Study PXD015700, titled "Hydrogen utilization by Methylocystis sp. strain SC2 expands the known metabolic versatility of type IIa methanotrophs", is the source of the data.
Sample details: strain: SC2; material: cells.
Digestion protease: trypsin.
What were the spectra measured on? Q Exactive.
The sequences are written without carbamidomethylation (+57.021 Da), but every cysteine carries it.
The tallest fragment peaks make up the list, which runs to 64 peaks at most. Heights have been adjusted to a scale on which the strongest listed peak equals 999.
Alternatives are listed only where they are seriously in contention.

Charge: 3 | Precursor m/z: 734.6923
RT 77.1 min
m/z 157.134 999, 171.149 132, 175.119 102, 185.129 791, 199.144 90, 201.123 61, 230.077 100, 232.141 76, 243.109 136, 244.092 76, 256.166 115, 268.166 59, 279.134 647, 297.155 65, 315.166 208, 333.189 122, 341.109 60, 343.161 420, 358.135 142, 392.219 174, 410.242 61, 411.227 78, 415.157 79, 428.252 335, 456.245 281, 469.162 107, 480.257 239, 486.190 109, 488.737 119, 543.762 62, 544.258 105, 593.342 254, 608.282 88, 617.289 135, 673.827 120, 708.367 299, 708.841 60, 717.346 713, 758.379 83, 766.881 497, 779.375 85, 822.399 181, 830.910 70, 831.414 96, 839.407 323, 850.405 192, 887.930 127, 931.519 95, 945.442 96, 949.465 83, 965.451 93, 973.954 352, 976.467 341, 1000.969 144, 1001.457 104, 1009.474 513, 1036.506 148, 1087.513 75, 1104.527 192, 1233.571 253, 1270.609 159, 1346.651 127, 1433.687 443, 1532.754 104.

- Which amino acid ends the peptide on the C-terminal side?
  Arginine, symbol R.

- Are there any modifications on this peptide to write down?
  Negative.

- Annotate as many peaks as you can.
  {"175.119": "y1", "232.141": "y2", "333.189": "y3", "480.257": "y4", "593.342": "y5", "708.367": "y6", "839.407": "y7", "976.467": "y8", "488.737": "y8 2+", "1104.527": "y9", "1233.571": "y10", "617.289": "y10 2+", "1346.651": "y11", "673.827": "y11 2+", "1433.687": "y12", "717.346": "y12 2+", "1532.754": "y13", "766.881": "y13 2+", "830.910": "y14 2+", "887.930": "y15 2+", "945.442": "y16 2+", "973.954": "y17 2+", "1009.474": "y18 2+", "185.129": "b2", "256.166": "b3", "543.762": "y9-H2O 2+", "544.258": "y9-NH3 2+", "608.282": "y10-H2O 2+", "822.399": "y14-NH3 2+", "965.451": "y17-NH3 2+", "1000.969": "y18-NH3 2+", "157.134": "a2", "201.123": "SL internal", "230.077": "DN internal", "243.109": "NQ internal", "244.092": "AGD internal", "297.155": "QVS-H2O internal", "315.166": "QVS internal", "358.135": "DNQ internal", "415.157": "GDNQ internal", "428.252": "QVSL internal", "831.414": "y14 2+ isotope"}

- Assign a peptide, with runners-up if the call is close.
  {"ALAGDNQVSLEQHMDIFTGR": "almost certain, 99%"}

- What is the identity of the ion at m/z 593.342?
  Ion y5 is the peak at m/z 593.342: the last 5 residues (IFTGR), charge 1+.

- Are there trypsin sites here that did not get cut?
  Zero missed sites.

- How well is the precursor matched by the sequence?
  The m/z calculates to 734.6918, so the error is +0.7 ppm.

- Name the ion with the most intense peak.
  The m/z 157.134 peak is a2, meaning the first 2 residues (AL), charge 1+, minus CO.